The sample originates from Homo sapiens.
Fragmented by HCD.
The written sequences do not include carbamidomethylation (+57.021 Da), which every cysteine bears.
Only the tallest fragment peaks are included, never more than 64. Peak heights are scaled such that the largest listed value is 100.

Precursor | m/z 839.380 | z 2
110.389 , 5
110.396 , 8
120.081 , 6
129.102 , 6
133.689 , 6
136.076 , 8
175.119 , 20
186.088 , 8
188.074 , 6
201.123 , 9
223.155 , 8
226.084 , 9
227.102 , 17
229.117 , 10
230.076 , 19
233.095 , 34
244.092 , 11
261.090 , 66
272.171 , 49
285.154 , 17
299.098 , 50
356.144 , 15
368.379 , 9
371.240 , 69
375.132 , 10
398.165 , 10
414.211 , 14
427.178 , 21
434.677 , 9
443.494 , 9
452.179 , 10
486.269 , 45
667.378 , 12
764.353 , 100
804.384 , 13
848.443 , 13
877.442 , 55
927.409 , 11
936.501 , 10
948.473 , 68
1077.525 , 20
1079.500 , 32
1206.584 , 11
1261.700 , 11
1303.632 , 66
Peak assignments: y6 = 764.353; y3 = 371.240; y8 = 948.473; y11 = 1303.632; b2 = 261.090; y7 = 877.442; y2 = 272.171; y4 = 486.269; a2 = 233.095; y1 = 175.119; y9 = 1077.525; internal PE = 227.102; internal PEE = 356.144; internal EN = 244.092; y10 = 1206.584; b3 = 375.132; internal EN-H2O = 226.084; immonium Y = 136.076
Best candidate: MENPEEAIYDDVPR [0.90]
Mods: none; Formula: C71H108N18O27S; Calculated monoisotopic mass: 1676.7352 Da; Share of listed intensity explained: 66%; Bonds covered: 11 of 13; Protein: Rho guanine nucleotide exchange factor 10 (ARHGEF10, O15013); Location: 231-244; Protein's organism: Homo sapiens; Order not shown by the fragments: M1-E2, Y9-D10